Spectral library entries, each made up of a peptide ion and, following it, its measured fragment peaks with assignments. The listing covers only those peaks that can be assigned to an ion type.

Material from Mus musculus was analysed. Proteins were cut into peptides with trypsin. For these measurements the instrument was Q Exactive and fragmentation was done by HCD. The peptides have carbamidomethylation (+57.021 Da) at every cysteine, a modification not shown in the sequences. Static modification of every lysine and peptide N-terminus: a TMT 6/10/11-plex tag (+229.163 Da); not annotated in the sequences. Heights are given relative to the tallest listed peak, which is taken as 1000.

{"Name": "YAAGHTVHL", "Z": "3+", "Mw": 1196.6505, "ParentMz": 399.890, "masses": [110.071, 132.102, 136.076, 167.092, 195.087, 221.103, 230.170, 237.134, 239.113, 251.150, 269.160, 278.124, 294.666, 296.135, 320.171, 338.182, 365.197, 365.237, 393.233, 406.716, 415.721, 436.275, 464.270, 469.277, 507.314, 535.307, 592.328, 701.393, 729.388, 830.437], "heights": [1000, 51, 46, 23, 28, 12, 115, 22, 26, 34, 111, 14, 12, 13, 17, 32, 87, 35, 100, 103, 67, 37, 153, 11, 14, 102, 185, 11, 21, 14], "annotation": ["imm H", "y_1", "imm Y", "GH-28 internal", "GH internal", "HT-18 internal", "whole tag", "VH internal", "HT internal", "y_2-18", "y_2", "GHT-18 internal", "y_5-18^2", "GHT internal", "HTV-18 internal", "HTV internal", "b_5^2", "a_1", "b_1", "b_6-18^2", "b_6^2", "a_2", "b_2", "y_4", "a_3", "b_3", "b_4", "a_5", "b_5", "b_6"]}
Assignment confidence: 0.99

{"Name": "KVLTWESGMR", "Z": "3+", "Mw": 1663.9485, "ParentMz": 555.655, "masses": [102.055, 104.053, 112.087, 158.092, 159.091, 175.119, 230.170, 289.133, 294.217, 400.294, 450.212, 450.817, 543.855, 579.255, 587.427, 608.378, 642.890, 651.893, 671.398, 680.406, 765.334, 866.381, 979.464, 1078.533], "heights": [55, 83, 70, 119, 111, 354, 1000, 36, 137, 157, 160, 109, 63, 66, 41, 108, 36, 64, 31, 43, 63, 92, 63, 61], "annotation": ["imm E", "imm M", "imm R-17", "y_1-17", "imm W", "y_1", "whole tag", "y_2-17", "b_1^2", "b_3^2", "y_4", "b_4^2", "b_5^2", "y_5", "b_1", "b_6^2", "b_7-18^2", "b_7^2", "b_8-18^2", "b_8^2", "y_6", "y_7", "y_8", "y_9"]}
Assignment confidence: 0.99